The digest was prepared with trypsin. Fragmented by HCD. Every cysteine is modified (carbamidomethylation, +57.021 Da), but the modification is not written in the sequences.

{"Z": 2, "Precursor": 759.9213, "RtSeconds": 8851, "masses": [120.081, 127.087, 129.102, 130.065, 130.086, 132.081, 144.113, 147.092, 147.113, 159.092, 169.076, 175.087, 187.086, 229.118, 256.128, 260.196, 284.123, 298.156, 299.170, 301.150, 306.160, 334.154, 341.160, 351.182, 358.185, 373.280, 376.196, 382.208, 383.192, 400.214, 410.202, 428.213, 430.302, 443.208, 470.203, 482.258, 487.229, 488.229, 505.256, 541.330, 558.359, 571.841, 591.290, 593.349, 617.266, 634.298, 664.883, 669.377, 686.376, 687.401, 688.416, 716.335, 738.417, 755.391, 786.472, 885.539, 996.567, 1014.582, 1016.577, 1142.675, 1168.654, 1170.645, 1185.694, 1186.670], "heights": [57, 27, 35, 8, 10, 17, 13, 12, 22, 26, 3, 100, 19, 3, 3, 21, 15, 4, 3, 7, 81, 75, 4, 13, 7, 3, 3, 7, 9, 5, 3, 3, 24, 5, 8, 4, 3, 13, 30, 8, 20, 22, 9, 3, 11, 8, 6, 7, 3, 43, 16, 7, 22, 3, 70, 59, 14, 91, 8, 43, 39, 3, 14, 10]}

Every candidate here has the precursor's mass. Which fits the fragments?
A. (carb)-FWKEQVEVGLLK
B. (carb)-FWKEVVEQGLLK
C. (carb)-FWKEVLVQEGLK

The answer is (carb)-FWKEVVEQGLLK, option B.

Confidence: 0.90
Also possible: FWK(carb)EVVEQGLLK (prob. 0.05)
Peak assignments, assuming the first:
147.11 y1
260.20 y2
373.28 y3
430.30 y4
558.36 y5
687.40 y6
786.47 y7
885.54 y8
1014.58 y9
1142.68 y10
571.84 y10(2+)
664.88 y11(2+)
505.26 b3
634.30 b4
129.10 y1-18
130.09 y1-17
541.33 y5-17
996.57 y9-18
488.23 b3-17
617.27 b4-17
716.34 b5-17
229.12 internal-EV
299.17 internal-QGL
428.21 internal-EQGL
120.08 immonium F
159.09 immonium W